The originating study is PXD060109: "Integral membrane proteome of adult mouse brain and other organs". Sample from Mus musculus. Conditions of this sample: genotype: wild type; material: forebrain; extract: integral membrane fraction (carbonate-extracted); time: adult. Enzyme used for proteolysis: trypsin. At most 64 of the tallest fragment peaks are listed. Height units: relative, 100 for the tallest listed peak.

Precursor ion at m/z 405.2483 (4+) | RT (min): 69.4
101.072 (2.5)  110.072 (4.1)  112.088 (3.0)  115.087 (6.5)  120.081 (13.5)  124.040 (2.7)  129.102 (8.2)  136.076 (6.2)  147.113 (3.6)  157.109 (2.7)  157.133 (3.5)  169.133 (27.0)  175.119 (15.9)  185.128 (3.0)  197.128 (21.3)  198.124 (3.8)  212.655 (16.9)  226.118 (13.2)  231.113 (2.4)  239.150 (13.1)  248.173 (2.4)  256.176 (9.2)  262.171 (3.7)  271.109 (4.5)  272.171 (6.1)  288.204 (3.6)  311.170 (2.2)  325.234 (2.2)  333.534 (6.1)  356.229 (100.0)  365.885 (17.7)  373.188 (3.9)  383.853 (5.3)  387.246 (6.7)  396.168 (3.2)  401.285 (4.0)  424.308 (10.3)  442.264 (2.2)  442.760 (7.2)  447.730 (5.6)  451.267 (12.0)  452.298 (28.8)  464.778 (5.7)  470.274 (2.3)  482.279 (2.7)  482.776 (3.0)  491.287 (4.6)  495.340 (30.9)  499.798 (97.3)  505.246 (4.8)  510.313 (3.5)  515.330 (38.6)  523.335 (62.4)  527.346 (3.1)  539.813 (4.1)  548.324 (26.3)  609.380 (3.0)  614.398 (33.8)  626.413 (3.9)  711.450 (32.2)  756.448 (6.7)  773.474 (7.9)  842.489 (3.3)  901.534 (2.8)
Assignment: VRPVAPPQFVVRPR, probability 99%
Chemical formula: C75H124N24O16
Monoisotopic mass: 1616.9627 Da
Precursor error: +0.9 ppm
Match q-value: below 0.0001
Protein: Roundabout homolog 2 (Robo2, Q7TPD3)
Fragment ions: imm(Q) 101.072; imm(R-NH3) 112.088; b2-NH3^2 120.081; y1-H2O 157.109; y1 175.119; PQ-CO internal 198.124; PQ internal 226.118; b2-NH3 239.150; b2 256.176; b5^2 262.171; y2 272.171; a3 325.234; y8^3 333.534; y9^3 365.885; PQF internal 373.188; y6^2 387.246; y7-NH3^2 442.760; y7^2 451.267; b4 452.298; y8-NH3^2 491.287; a5 495.340; y8^2 499.798; y4-NH3 510.313; b5 523.335; y4 527.346; y9-NH3^2 539.813; y9^2 548.324; y5-NH3 609.380; y5 626.413; y6-NH3 756.448; y6 773.474; y7 901.534
Likely co-fragmented peptide: VPVNLLR, charge 2, m/z 405.76; its peaks: b2 197.128; y2 288.204; y3 401.285; y4 515.330; y5 614.398; y6 711.450